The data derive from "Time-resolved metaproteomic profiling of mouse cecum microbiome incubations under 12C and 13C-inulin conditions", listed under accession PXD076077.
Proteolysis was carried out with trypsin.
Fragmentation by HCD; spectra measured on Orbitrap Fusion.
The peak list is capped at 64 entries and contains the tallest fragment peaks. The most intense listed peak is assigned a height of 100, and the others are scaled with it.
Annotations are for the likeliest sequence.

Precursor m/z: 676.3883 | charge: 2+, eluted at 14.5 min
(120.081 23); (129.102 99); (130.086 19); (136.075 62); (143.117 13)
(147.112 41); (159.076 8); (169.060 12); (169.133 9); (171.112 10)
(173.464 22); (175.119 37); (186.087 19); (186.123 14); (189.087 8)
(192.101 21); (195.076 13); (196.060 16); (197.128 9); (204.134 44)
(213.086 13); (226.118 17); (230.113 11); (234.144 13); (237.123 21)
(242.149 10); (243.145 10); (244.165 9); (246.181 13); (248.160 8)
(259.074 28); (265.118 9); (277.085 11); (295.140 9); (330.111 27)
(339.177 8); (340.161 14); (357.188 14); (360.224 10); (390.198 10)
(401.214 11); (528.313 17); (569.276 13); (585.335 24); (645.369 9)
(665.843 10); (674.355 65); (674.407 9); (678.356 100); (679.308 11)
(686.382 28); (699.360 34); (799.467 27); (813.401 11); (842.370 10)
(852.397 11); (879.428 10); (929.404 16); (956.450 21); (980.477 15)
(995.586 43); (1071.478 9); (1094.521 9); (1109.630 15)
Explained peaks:
147.112 → y1
204.134 → y2
360.224 → y4
528.313 → y6
585.335 → y7
686.382 → y8
799.467 → y9
995.586 → y11
1109.630 → y12
243.145 → b2
357.188 → b3
129.102 → y1-H2O
130.086 → y1-NH3
186.123 → y2-H2O
226.118 → b2-NH3
339.177 → b3-H2O
340.161 → b3-NH3
Top candidate: KNNPVLTGPAGVGK (almost certain, 99%)
PTMs: none | Chemical formula: C59H102N18O18 | Matched intensity: 34% | Cleavages seen: 9 of 13 | Observed mass: 1350.762 Da